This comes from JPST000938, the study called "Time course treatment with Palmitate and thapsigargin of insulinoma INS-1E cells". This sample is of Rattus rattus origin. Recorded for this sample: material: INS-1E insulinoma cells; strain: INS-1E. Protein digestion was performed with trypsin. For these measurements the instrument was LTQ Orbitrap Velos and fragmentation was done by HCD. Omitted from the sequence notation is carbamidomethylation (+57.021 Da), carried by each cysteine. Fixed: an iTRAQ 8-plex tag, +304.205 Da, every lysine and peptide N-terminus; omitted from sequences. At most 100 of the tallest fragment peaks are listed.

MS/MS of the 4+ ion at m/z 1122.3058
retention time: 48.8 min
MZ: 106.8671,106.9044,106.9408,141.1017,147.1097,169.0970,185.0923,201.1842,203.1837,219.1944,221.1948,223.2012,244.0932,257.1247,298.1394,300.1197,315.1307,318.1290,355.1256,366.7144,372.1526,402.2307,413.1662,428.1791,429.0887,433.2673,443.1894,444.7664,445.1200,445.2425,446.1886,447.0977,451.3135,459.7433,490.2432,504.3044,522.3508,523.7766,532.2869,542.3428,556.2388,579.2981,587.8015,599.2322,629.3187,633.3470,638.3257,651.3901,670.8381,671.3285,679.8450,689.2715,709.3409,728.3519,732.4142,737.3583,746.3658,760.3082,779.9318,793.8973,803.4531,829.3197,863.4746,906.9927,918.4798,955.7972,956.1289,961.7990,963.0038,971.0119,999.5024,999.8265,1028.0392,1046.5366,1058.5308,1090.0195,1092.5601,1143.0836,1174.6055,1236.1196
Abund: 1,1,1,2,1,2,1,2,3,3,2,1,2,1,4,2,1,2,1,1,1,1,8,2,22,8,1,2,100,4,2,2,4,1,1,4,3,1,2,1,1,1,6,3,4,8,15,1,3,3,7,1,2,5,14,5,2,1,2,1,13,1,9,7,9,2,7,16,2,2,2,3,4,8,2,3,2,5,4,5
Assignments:
298.14 → internal PAE
300.12 → internal TTD-H2O
315.13 → internal ADQ
318.13 → internal TTD
372.15 → internal DQQ
433.27 → b1
443.19 → internal ADQQ
446.19 → internal QTTD
451.31 → y1
504.30 → b2
522.35 → y2
542.34 → y4^2+
633.35 → b3
651.39 → y3
732.41 → b4
803.45 → b5
863.47 → y10^2+
906.99 → y11^2+
918.48 → b6
971.01 → y12^2+
1028.04 → y13^2+
1046.54 → b7
1092.56 → y14^2+
1143.08 → y15^2+
1174.61 → b8
1236.12 → y17^2+
Sequence: QAEVADQQTTDLPAENGETENQSPASEEEKEAK, near certain, 99%
PTMs: only the fixed ones; Error: -2.1 ppm; Matched intensity: 32%; Bonds covered: 19 of 32